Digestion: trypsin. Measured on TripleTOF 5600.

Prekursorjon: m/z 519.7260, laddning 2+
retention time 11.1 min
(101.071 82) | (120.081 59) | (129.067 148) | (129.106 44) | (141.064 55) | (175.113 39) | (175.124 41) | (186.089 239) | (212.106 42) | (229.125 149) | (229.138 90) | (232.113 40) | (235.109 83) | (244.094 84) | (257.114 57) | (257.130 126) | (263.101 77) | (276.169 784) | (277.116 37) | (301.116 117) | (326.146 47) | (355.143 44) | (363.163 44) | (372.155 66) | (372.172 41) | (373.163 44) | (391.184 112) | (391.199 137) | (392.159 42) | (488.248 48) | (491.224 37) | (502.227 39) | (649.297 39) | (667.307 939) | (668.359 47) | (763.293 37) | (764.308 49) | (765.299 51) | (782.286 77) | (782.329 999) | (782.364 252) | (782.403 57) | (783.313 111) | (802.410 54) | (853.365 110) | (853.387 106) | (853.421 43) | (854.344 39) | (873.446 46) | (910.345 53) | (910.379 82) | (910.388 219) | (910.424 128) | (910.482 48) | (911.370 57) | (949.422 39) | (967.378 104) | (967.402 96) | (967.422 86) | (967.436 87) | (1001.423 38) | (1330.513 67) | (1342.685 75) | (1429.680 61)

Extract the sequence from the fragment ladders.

The precursor at m/z 519.7260 with charge 2+ has a neutral mass of 1037.437 Da.

For the y series, read from the C-terminus and start from water plus a proton (19.018):
y2 276.169: +257.151 = a gap that fits E + K, or R + T (order open)
y3 391.199: +115.030 = D
y5 667.307: +276.108 = a gap that fits E + F (order open)
y6 782.329: +115.022 = D
y7 853.365: +71.036 = A
y8 910.388: +57.023 = G
y9 967.402: +57.014 = G
The gap from the last y ion to the whole peptide (MH+) is 71.04, which corresponds to A

b ions, from the N-terminus, starting at a proton (1.007):
b ion 129.067: +128.060 = a gap that fits Q, or A + G (order open)
b ion 186.089: +57.022 = G
b ion 372.155: +186.066 = a gap that fits W, or A + D, or E + G (order open)
b ion 763.293: +391.138 = unidentified residues
MH+ - H2O - last b ion: 257.14 = a gap that fits E + K, or R + T (order open)

So far the sequence reads AGGAD[gap 276.108]D[gap 257.151], with masses in place of the unread parts.

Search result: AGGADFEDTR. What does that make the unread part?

FE weighs 276.111, for the gap of 276.108.
TR weighs 257.149, for the gap of 257.151.
The whole peptide comes to 1037.441 Da, against 1037.437 measured.

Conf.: almost certain
Peak assignments: 276.169 = y2; 391.199 = y3; 667.307 = y5; 782.329 = y6; 853.365 = y7; 910.388 = y8; 967.402 = y9; 129.067 = b2; 186.089 = b3; 372.155 = b5; 763.293 = b8; 502.227 = y4-H2O; 649.297 = y5-H2O; 764.308 = y6-H2O; 765.299 = y6-NH3; 101.071 = a2; 244.094 = internal GAD; 301.116 = internal GGAD; 120.081 = imm(F)